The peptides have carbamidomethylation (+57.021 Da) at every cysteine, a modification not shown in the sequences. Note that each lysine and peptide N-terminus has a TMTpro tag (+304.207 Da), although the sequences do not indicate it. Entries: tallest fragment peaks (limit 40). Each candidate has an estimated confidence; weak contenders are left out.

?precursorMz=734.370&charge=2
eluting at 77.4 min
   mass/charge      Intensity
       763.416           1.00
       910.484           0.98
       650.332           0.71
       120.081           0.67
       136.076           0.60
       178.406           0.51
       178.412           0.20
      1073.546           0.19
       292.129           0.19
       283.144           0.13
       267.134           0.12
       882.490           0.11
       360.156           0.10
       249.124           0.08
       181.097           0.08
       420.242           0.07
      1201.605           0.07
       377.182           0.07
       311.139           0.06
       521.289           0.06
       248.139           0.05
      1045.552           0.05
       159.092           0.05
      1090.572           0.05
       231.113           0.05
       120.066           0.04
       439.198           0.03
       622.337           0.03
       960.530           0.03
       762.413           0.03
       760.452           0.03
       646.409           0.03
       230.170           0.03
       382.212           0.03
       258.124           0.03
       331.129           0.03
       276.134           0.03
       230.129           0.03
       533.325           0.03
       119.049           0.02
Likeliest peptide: DTEIFYQFT
Estimated confidence: very strong, 99%
PTMs: only the fixed ones
Molecular formula: C63[13C]7H99N11[15N]2O21
Cleavages seen: 8 of 8
From protein: Prolyl endopeptidase (PREP, P48147)
Residues: 391-399
Residues the ladder does not order: none
Peak identities:
120.066 → y1
267.134 → y2
420.242 → b1
521.289 → b2
650.332 → b3
763.416 → b4
910.484 → b5
1073.546 → b6
1201.605 → b7
249.124 → y2-18
377.182 → y3-18
622.337 → a3
882.490 → a5
1045.552 → a6
248.139 → int. QF-28
276.134 → int. QF
283.144 → int. FY-28
292.129 → int. YQ
311.139 → int. FY
439.198 → int. FYQ
120.081 → imm F
136.076 → imm Y

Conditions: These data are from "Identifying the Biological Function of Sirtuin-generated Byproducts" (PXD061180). Taxon: Homo sapiens. Recorded for this sample: strain: HCT116; material: cell lysate; extract: soluble fraction after 48-58 °C heat gradient; multiplexed treatments: water control, O-acetyl-ADP-ribose, ADP-ribose, nicotinamide, NAD, AMP (1 mM each). The enzyme used for digestion was trypsin. Fragmentation was carried out by HCD, with Orbitrap Fusion Lumos as the instrument.